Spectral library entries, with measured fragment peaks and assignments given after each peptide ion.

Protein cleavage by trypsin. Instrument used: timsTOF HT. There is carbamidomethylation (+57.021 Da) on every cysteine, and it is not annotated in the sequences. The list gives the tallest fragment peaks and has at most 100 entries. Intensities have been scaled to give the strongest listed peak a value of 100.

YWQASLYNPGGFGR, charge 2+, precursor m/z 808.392
1618.748 <38.6>
1615.767 <59.2> = parent
1614.848 <8.5>
1600.729 <6.9>
1598.754 <29.0>
1596.756 <21.9>
1449.740 <3.5>
1434.687 <6.9> = y13-H2O
1428.687 <10.3>
1368.673 <5.1>
1331.622 <7.1>
1329.603 <7.7>
1266.629 <35.3> = y12
1248.622 <17.3> = y12-H2O
1182.549 <6.9>
1138.564 <43.0> = y11
1132.501 <6.5>
1111.509 <100.0>
1067.533 <26.0> = y10
1052.537 <3.2>
1043.553 <3.0>
1043.520 <3.4>
1026.465 <9.6> = b8
1026.447 <3.0>
1009.442 <4.4> = b8-NH3
982.521 <3.2>
980.497 <10.4> = y9
980.486 <11.2>
912.429 <11.8> = b7
912.393 <4.9>
902.375 <8.0>
894.478 <3.1>
894.423 <6.9> = b7-H2O
867.411 <54.9> = y8
849.411 <1.9>
845.417 <6.1>
815.447 <6.0>
801.368 <7.6>
800.348 <3.3>
799.860 <7.2> = parent-NH3++
799.404 <20.8>
799.381 <29.3> = parent-H2O++
798.903 <4.5>
798.343 <2.2>
789.400 <3.9>
774.336 <3.4>
749.371 <5.5> = b6
736.334 <3.2>
731.341 <9.7> = b6-H2O
730.363 <11.7>
726.864 <5.5> = y13++
714.394 <3.7>
704.349 <47.3> = y7
686.309 <3.4>
667.290 <5.9>
664.805 <4.4>
660.317 <7.8>
636.283 <5.7> = b5
618.269 <6.9> = b5-H2O
608.291 <3.3>
603.285 <9.0>
595.335 <3.1>
592.282 <11.8>
591.776 <5.7>
591.297 <4.7>
590.305 <55.2> = y6
585.299 <6.2>
572.302 <7.2>
572.281 <6.1>
570.263 <11.2>
560.260 <4.6>
554.294 <3.1>
549.251 <22.9> = b4
549.240 <4.6>
531.257 <3.7>
530.303 <5.1>
503.261 <31.7>
493.256 <3.7> = y5
486.235 <4.9>
478.207 <24.6> = b3
475.273 <11.9>
458.242 <10.5>
435.231 <8.5>
432.223 <4.9>
392.228 <5.9>
388.181 <6.3>
386.185 <5.3> = internal WQA
375.174 <5.1>
367.178 <6.0>
357.156 <4.4>
350.150 <22.7> = b2
322.158 <12.8> = a2
311.170 <5.1>
287.138 <5.2> = internal QAS
285.154 <8.7>
Reliability: 0.99